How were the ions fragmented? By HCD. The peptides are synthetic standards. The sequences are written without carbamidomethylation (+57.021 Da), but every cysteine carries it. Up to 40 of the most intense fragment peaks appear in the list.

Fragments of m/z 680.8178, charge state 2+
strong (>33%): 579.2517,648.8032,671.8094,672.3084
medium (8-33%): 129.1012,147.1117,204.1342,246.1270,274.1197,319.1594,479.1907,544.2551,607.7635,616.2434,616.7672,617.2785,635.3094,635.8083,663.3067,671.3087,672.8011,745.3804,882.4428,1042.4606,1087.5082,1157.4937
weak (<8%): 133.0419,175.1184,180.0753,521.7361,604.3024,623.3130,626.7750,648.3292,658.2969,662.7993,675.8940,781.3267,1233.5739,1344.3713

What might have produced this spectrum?
CLPRAFHCDGK
Estimated confidence: 99%

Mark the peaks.
y1-H2O+: 129.10
a1+: 133.04
y1+: 147.11
y2+: 204.13
a2+: 246.13
b2+: 274.12
y3+: 319.16
y4+: 479.19
b8++: 521.74
y9++: 544.26
b9++: 579.25
b10++: 607.76
y5+: 616.24
parent-H2O++: 671.81
parent-NH3++: 672.31
b6+: 745.38
b7+: 882.44
b8+: 1042.46
y9+: 1087.51
b9+: 1157.49

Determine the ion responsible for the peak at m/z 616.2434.
m/z 616.2434 is assigned as y5+, that is, the last 5 residues (HCDGK), charge 1+.